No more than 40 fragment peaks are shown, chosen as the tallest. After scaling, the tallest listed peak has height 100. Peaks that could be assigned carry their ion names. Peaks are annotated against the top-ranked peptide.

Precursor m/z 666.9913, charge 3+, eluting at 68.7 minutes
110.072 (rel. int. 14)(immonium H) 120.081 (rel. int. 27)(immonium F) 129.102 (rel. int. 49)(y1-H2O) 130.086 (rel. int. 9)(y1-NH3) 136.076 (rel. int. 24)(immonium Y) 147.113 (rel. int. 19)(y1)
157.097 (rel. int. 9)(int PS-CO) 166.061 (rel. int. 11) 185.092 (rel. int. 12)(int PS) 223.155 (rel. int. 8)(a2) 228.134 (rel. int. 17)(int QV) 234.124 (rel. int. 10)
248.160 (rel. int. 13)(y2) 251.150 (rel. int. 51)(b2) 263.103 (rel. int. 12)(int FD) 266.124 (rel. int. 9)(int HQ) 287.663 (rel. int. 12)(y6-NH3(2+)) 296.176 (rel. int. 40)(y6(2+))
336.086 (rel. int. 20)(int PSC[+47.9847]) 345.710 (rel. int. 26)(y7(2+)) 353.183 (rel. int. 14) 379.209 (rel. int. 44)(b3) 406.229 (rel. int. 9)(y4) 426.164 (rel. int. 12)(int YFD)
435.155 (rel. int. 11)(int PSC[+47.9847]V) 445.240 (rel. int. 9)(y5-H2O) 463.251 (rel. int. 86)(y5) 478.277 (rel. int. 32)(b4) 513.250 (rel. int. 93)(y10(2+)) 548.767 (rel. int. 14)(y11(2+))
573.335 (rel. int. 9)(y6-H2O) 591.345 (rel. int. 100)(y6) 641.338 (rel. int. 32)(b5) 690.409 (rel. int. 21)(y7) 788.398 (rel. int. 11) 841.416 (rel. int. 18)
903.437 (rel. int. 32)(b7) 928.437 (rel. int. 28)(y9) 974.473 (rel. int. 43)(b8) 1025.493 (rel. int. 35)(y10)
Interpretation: LHQVYFDAPSC[+47.9847]VKGGTTK (prob. 90%)
Chemical formula: C87H135N23O29S
Matched intensity: 94%
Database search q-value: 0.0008
Protein match: Synaptophysin (Syp, Q62277)
Taxon: Mus musculus

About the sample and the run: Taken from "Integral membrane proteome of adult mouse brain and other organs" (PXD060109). The sample derives from Mus musculus. The sample: genotype: wild type; material: forebrain; extract: integral membrane fraction (carbonate-extracted); time: adult. enzyme=trypsin.